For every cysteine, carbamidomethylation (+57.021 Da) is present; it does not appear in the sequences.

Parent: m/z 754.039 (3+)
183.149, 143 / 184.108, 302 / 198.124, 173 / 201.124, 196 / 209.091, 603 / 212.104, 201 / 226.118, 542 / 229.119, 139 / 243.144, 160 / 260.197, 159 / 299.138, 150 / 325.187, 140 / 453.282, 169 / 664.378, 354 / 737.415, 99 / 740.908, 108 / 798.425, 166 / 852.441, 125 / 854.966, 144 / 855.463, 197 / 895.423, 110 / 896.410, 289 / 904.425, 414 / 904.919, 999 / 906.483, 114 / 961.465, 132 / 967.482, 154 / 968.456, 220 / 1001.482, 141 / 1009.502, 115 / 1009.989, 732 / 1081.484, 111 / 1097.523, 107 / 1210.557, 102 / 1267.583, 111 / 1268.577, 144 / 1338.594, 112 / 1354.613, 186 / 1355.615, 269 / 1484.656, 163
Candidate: NKPLPNIESGNEDDDSFKIK (secure)
Formula: C97H154N26O36
Calculated monoisotopic mass: 2259.1019 Da
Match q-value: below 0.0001
Protein: Eukaryotic translation initiation factor 5B (Eif5b, A0A8C2LV21)
Protein's organism: Cricetulus griseus
Residues the ladder does not order: N1-K2, P3-L4, P5-N6, I7-E8, N11-E12, D15-K18, I19-K20
Labelled peaks: y2 260.197, y6 737.415, y7 852.441, y8 967.482, y10 1210.557, y11 1267.583, y12 1354.613, y16(2+) 904.425, y18(2+) 1009.502, b2 243.144, b4 453.282, b6 664.378, y16-H2O(2+) 895.423, b2-NH3 226.118, internal LPN 325.187, y11+i 1268.577, y12+i 1355.615

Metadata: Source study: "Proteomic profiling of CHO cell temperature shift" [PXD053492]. Sample source (organism): Cricetulus griseus. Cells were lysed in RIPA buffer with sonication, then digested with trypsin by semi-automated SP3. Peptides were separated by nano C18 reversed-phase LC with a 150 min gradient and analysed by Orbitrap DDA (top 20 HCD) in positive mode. Experimental condition: strain: CHO-K1 (monoclonal antibody producing); material: cells; medium: SFM-II; treatment: 37 °C (no shift). Digestion was done with trypsin. MS instrument: Orbitrap Eclipse | fragmentation: HCD.